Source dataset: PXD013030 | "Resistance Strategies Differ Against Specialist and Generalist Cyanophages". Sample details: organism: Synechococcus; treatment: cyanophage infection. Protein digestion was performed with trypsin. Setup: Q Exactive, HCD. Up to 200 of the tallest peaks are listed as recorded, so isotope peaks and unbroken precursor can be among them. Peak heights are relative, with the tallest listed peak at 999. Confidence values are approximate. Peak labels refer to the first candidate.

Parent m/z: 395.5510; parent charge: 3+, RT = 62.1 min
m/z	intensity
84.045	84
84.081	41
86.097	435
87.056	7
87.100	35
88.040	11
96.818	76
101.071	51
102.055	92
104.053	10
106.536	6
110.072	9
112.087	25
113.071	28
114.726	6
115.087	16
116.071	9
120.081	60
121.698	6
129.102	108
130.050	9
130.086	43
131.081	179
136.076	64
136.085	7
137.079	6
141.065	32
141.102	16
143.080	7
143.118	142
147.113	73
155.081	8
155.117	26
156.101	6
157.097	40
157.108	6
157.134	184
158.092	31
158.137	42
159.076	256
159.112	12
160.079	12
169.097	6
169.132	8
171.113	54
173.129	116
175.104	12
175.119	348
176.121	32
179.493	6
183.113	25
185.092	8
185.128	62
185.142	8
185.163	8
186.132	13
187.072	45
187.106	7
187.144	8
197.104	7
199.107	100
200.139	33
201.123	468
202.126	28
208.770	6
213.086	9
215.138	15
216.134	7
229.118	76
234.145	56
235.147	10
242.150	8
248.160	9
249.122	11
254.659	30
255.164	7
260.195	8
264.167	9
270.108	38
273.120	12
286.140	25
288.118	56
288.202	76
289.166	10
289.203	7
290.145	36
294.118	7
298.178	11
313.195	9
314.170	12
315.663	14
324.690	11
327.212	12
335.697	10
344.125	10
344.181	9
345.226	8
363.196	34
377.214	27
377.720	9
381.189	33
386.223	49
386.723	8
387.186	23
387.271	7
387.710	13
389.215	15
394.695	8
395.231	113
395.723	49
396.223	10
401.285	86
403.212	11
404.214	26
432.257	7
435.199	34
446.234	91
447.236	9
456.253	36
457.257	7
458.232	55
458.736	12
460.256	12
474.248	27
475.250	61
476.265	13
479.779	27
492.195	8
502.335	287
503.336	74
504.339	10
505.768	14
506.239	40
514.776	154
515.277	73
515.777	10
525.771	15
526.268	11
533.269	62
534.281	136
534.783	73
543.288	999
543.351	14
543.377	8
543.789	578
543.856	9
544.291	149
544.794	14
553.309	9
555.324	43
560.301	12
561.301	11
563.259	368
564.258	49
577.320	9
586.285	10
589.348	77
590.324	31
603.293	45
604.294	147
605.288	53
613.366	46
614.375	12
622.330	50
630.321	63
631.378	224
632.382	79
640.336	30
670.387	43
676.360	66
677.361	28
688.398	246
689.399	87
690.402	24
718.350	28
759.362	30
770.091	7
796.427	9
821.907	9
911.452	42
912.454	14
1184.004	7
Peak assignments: 175.119: y1 | 290.145: y2 | 389.215: y3 | 446.234: y4 | 533.269: y5 | 630.321: y6 | 315.663: y6++ | 759.362: y7 | 458.232: y8++ | 514.776: y9++ | 543.288: y10++ | 157.097: b2 | 555.324: b5 | 796.427: b8 | 505.768: b10++ | 157.108: y1-H2O | 158.092: y1-NH3 | 273.120: y2-NH3 | 534.281: y10-H2O++ | 129.102: a2 | 327.212: internal GLR | 456.253: internal GLRE | 84.045: imm(E-H2O) | 86.097: imm(L/I) | 88.040: imm(D) | 102.055: imm(E) | 112.087: imm(R-NH3) | 87.100: imm(L/I) iso1 | 176.121: y1 iso1 | 447.236: y4 iso1 | 457.257: internal GLRE iso1 | 458.736: y8++ iso1 | 515.277: y9++ iso1 | 515.777: y9++ iso2 | 534.783: y10-H2O++ iso1 | 543.789: y10++ iso1 | 544.291: y10++ iso2 | 544.794: y10++ iso3
Suggested sequence: VGLREPSGVDR (99%)
Mods: none | Elemental formula: C49H85N17O17 | Calculated mass: 1183.6309 Da | Precursor error: +0.2 ppm | Matched intensity: 39% | Backbone bonds with an ion: 10 of 10 | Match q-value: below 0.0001 | Neutral mass: 1183.631 Da | Order not fixed by the main ion series: none
Likely co-fragmented peptide: TGETLLR, 2+, precursor 395.23. Ions: 159.076: b2 | 288.118: b3 | 288.202: y2 | 401.285: y3 | 502.335: y4 | 631.378: y5 | 688.398: y6